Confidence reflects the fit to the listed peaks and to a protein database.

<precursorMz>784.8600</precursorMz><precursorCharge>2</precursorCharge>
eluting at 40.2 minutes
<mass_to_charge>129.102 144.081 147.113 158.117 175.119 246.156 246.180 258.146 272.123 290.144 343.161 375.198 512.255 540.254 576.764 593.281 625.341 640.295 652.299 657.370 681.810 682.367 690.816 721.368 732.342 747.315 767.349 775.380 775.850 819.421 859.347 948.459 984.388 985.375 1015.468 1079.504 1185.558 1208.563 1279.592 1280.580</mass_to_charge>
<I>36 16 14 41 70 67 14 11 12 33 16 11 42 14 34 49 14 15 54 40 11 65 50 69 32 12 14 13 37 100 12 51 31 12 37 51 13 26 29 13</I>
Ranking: {"TSTAEMEHGLHEAR": "99%"}
Chemical formula: C63H101N21O24S; Calculated mass: 1567.7049 Da; Precursor error: +0.3 ppm; Matched intensity: 53%; Bond coverage: 12 of 13; Neutral mass: 1567.705 Da; Residues the ladder does not order: T1-S2
Ions assigned: 175.119 is y1; 246.156 is y2; 272.123 is b3-H2O; 343.161 is b4-H2O; 375.198 is y3; 512.255 is y4; 540.254 is y9++; 625.341 is y5; 640.295 is y11++; 681.810 is y12-H2O++; 682.367 is y6; 690.816 is y12++; 775.850 is precursor-H2O++; 819.421 is y7; 948.459 is y8; 1079.504 is y9; 1208.563 is y10; 1279.592 is y11

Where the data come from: Source organism: Homo sapiens. Recorded for this sample: run type: fraction series; strain: HEK293; material: cells; dose: 250 µg peptide; fraction: 04. Protease: trypsin. Fragmentation by HCD.